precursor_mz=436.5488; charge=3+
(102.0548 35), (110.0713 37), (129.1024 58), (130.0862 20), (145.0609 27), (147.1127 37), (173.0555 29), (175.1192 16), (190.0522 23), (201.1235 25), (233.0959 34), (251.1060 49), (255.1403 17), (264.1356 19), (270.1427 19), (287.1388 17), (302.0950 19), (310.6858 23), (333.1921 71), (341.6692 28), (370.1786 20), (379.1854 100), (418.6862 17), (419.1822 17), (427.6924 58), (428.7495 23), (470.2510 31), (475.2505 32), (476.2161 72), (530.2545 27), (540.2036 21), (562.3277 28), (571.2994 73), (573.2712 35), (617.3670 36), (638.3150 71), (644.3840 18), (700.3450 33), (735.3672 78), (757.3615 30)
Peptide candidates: {"M[+15.9949]KAEPPYDNVK": "99%"}
Modifications: oxidation on M1
Elemental formula: C57H90N14O19S
Calculated monoisotopic mass: 1306.6227 Da
Bond coverage: 5 of 10
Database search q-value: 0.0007
Cleavage: one end was not made by the enzyme
Order not fixed by the main ion series: M1-E4, D8-V10
Assignments:
ion	m/z
y6	735.3672
b4	476.2161
y5	638.3150
y1-H2O	129.1024
y1	147.1127
b5	573.2712
E immonium	102.0548
y4	475.2505
y1-NH3	130.0862
b5++	287.1388

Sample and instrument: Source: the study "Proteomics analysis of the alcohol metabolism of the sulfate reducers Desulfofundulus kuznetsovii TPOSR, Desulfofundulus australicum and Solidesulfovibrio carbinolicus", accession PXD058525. Sample details: organism: Desulfofundulus kuznetsovii; strain: TPOSR; material: cells; genotype: wild type; treatment: electron donor: butanol; dose: 5 mM; medium: sulfate basal medium with cobalt and vitamin B12; time: mid-exponential phase; setting: 55 °C. Protease for the digest: trypsin. Mass spectrometer Orbitrap Exploris 480, fragmentation HCD.